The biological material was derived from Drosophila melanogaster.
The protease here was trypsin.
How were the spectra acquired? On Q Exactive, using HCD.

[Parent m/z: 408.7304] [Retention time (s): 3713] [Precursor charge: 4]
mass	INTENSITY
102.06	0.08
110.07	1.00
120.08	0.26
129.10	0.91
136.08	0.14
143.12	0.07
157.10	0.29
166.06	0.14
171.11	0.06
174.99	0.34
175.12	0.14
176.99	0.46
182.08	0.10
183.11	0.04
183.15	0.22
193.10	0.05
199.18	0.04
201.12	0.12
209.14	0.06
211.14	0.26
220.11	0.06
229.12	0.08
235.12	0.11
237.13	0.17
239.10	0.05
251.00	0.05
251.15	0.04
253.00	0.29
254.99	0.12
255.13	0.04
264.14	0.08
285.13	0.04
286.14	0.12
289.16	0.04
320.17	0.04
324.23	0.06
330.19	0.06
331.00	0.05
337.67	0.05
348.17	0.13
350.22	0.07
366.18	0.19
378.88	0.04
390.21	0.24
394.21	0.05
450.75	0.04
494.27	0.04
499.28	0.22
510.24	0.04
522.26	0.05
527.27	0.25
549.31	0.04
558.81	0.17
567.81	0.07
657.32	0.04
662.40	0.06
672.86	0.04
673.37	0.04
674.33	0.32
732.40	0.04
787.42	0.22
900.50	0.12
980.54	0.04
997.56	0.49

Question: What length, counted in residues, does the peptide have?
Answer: Residues: 14.

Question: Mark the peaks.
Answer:
* 175.12 = y1
* 289.16 = y2
* 390.21 = y3
* 527.27 = y4
* 264.14 = y4++
* 674.33 = y5
* 337.67 = y5++
* 787.42 = y6
* 394.21 = y6++
* 900.50 = y7
* 450.75 = y7++
* 997.56 = y8
* 499.28 = y8++
* 567.81 = y9++
* 378.88 = y9+++
* 171.11 = b2
* 732.40 = b7
* 510.24 = y4-NH3
* 255.13 = y4-H2O++
* 980.54 = y8-NH3
* 558.81 = y9-H2O++
* 672.86 = y11-H2O++
* 143.12 = a2
* 129.10 = int. GV-CO
* 157.10 = int. GV
* 183.15 = int. PL-CO
* 201.12 = int. VE-CO
* 209.14 = int. VH-CO
* 211.14 = int. PL
* 229.12 = int. VE
* 235.12 = int. HP
* 237.13 = int. VH
* 285.13 = int. FH
* 286.14 = int. GVE
* 324.23 = int. PLI
* 348.17 = int. EVH-H2O
* 366.18 = int. EVH
* 102.06 = E immonium
* 110.07 = H immonium
* 120.08 = F immonium

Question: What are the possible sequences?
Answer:
- LGVEVHPLIFHTNR [0.99]

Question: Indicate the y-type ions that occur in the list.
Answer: y1, y2, y3, y4, y5, y6, y7, y8 and y9.

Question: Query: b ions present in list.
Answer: b2 and b7.

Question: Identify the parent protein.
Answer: GTP-binding nuclear protein Ran (Ran, Q9VZ23), residues 43 to 56.

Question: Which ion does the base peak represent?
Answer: m/z 110.07, ion H immonium, the immonium ion of histidine.